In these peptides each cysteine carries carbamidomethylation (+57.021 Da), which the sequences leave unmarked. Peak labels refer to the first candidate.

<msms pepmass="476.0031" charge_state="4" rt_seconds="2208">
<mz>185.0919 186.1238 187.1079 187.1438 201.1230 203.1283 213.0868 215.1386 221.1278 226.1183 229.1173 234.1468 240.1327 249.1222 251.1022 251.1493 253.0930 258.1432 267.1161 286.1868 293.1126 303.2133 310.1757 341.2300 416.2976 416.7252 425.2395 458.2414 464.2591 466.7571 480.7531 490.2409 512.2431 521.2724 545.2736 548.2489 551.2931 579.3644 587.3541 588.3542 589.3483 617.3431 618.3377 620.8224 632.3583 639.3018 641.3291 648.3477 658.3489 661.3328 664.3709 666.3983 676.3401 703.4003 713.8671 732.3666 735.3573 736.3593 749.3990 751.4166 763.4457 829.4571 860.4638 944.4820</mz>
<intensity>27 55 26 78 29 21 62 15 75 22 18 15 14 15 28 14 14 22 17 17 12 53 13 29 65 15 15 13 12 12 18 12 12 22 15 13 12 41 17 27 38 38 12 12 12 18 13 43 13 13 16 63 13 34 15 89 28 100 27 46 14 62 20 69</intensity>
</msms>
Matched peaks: 286.1868 is y2-NH3 | 303.2133 is y2 | 341.2300 is b3 | 416.2976 is y3 | 458.2414 is y14++++ | 521.2724 is y8++ | 548.2489 is int(RFED) | 579.3644 is y4 | 589.3483 is a5 | 617.3431 is b5 | 666.3983 is y5 | 732.3666 is b6 | 829.4571 is y6 | 860.4638 is b7 | 944.4820 is y7
What it could be:
1) ALRFEDKPDYSYLKR [high, 99%]
Modified residues: none; Monoisotopic mass: 1899.9843 Da; Error: -0.5 ppm; Intensity explained: 35%; Bonds covered: 11 of 14; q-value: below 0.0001; From protein: non-specific serine/threonine protein kinase (LMXM_34_1010, E9B5Y1); Residues: 262-276; Precursor neutral mass: 1899.983 Da

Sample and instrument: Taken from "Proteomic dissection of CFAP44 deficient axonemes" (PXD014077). Sample source (organism): Leishmania mexicana MHOM/GT/2001/U1103. The sample: strain: MHOM/GT/2001/U1103 Cas9 T7; material: flagellar skeletons (axonemes) of promastigotes; genotype: parental (Cas9 T7); extract: detergent- and salt-insoluble flagellar skeleton fraction. Enzyme: trypsin. Instrument: Q Exactive (fragmentation by HCD).